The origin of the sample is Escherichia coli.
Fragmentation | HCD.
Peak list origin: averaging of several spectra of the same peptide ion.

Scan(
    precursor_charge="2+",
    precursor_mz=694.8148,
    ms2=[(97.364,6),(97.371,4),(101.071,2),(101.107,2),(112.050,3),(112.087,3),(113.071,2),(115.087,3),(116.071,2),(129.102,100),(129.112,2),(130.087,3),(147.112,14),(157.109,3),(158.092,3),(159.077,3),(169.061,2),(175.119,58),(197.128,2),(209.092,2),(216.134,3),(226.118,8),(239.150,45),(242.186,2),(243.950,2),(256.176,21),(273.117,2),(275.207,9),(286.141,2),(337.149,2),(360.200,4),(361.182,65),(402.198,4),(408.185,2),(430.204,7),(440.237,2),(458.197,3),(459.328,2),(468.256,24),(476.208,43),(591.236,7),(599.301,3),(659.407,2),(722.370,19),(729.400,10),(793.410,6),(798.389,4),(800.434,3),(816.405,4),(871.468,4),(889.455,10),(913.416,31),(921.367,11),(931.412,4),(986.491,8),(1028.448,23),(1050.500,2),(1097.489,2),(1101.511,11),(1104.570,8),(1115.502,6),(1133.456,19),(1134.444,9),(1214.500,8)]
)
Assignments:
y1 +R: 175.119
y3 +AD: 361.182
y4 +N(deam): 476.208
y5 +N(deam): 591.236
y8 +MAQ: 921.367
y10 +PD: 1133.456
b2 +VR: 256.176
b4 +PD: 468.256
b5 +M: 599.301
b7 +AQ: 798.389
b8 +N(deam): 913.416
b9 +N(deam): 1028.448
b11 +AD: 1214.500
y1-H2O: 157.109
y1-NH3: 158.092
y2-NH3: 273.117
y4-H2O: 458.197
b2-NH3: 239.150
Q immonium: 101.071
R-NH3 immonium: 112.087
R immonium: 129.112
y10 M+1: 1134.444
Best match: VRPDMAQN(deam)N(deam)ADR
Certainty: 0.99
Mods: deamidation on N8 and deamidation on N9 | Chemical formula: C54H89N19O22S | Monoisotopic mass: 1387.6150 Da | Matched intensity: 57% | Backbone bonds with an ion: 7 of 11 | Protein: Antigen 43 (flu, P39180) | Location: 615-626